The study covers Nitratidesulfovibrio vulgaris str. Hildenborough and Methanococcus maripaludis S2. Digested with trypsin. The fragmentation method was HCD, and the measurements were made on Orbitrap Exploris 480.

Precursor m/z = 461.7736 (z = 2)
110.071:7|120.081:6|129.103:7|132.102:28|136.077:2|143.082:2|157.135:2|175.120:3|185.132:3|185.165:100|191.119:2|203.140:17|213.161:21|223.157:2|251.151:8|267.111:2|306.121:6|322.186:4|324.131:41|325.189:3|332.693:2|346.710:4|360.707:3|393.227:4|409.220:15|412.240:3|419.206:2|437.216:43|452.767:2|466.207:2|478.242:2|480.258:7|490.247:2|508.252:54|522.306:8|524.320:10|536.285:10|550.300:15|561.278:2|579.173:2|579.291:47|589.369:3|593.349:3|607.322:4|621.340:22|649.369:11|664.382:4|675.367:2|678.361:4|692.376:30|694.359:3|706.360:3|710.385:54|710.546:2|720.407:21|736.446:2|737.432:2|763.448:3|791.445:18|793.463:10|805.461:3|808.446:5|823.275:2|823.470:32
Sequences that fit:
- VLGEHLAAL, confident
Mods: none
Formula: C42H71N11O12
Theoretical neutral mass: 921.5284 Da
Precursor error: +4.6 ppm
Matched intensity: 65%
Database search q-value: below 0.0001
Taxon: Nitratidesulfovibrio vulgaris
Stretches of unproven order: G3-E4
Fragment assignments:
ion	m/z
Imm-H	110.07
y1	132.10
int AA	143.08
a2	185.17
y2	203.14
b2	213.16
int HL-CO	223.16
int HL	251.15
int EH	267.11
int GEH-H2O	306.12
int HLA	322.19
int GEH	324.13
b6^2	325.19
b7^2	360.71
int HLAA	393.23
y8^2	412.24
int LGEH	437.22
precursor-H2O^2	452.77
y5	524.32
b5	536.29
b6	649.37
y7-H2O	692.38
y7	710.39
b7	720.41
a8	763.45
b8	791.45
y8-H2O	805.46
y8	823.47